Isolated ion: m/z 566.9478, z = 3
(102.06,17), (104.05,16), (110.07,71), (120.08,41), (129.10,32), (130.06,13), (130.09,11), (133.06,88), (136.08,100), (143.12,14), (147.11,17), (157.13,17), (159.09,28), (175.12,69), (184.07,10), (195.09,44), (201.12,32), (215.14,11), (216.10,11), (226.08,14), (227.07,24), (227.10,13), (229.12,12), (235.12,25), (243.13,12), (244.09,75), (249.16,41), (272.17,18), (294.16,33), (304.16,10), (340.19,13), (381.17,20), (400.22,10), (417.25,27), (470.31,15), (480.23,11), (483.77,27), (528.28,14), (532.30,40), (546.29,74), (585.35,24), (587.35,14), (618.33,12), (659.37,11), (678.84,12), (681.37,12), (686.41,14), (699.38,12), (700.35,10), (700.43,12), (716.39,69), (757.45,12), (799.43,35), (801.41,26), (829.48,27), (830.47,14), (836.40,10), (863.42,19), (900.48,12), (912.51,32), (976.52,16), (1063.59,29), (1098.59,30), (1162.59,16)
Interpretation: DQVGHWLM[Oxidation]GIELER (confident, 99%)
Modified residues: oxidation on M8; Share of listed intensity explained: 47%; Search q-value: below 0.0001; Observed mass: 1697.822 Da
Matched peaks:
m/z 175.12: y1
m/z 304.16: y2
m/z 417.25: y3
m/z 546.29: y4
m/z 659.37: y5
m/z 716.39: y6
m/z 863.42: y7
m/z 976.52: y8
m/z 1162.59: y9
m/z 678.84: y11++
m/z 244.09: b2
m/z 836.40: b7
m/z 400.22: y3-NH3
m/z 528.28: y4-H2O
m/z 799.43: y7-CH4SO
m/z 912.51: y8-CH4SO
m/z 1098.59: y9-CH4SO
m/z 226.08: b2-H2O
m/z 227.07: b2-NH3
m/z 216.10: a2
m/z 294.16: internal VGH
m/z 381.17: internal GHW
m/z 480.23: internal VGHW
m/z 102.06: E immonium
m/z 104.05: M immonium
m/z 110.07: H immonium
m/z 159.09: W immonium

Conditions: Biological source: Drosophila melanogaster. The peptides come from proteins digested with trypsin. Instrument: Q Exactive (fragmentation by HCD).